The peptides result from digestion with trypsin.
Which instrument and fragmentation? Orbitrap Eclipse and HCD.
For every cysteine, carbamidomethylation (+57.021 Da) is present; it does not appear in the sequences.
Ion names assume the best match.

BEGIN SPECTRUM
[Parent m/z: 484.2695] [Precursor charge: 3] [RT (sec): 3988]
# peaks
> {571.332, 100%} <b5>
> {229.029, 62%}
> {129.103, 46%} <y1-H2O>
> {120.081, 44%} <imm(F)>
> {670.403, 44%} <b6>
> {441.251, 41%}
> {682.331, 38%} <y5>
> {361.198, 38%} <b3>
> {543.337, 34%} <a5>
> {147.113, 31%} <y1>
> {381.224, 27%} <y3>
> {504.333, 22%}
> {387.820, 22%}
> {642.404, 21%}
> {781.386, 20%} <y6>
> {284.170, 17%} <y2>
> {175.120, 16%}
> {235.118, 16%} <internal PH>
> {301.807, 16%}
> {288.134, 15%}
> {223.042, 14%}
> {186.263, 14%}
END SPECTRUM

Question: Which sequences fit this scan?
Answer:
#1 RFGPLVVDWPHK (99%)